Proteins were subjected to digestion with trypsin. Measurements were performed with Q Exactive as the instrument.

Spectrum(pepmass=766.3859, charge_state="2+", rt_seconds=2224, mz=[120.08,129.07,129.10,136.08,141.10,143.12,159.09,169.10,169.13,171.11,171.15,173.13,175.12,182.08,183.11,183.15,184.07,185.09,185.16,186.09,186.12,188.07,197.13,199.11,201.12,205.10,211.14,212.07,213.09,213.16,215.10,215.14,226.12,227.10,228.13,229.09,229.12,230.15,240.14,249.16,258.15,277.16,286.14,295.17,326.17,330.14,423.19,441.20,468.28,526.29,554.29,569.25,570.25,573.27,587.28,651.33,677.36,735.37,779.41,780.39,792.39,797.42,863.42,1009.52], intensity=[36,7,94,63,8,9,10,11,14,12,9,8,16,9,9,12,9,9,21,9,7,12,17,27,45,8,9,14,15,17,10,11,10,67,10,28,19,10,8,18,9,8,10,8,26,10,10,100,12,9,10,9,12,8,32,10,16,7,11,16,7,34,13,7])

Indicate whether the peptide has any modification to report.
No modification to report.

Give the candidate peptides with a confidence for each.
NNTKEPLPEVDIY (very strong)

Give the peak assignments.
{"182.08": "y1", "295.17": "y2", "735.37": "y6", "229.09": "b2", "330.14": "b3", "587.28": "b5", "797.42": "b7", "277.16": "y2-H2O", "212.07": "b2-NH3", "570.25": "b5-NH3", "779.41": "b7-H2O", "780.39": "b7-NH3", "326.17": "int(PEV)", "441.20": "int(PEVD)", "468.28": "int(KEPL)", "554.29": "int(PEVDI)", "651.33": "int(PLPEVD)", "136.08": "imm(Y)"}

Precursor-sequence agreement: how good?
That is an error of +0.4 ppm, since the calculated m/z is 766.3856.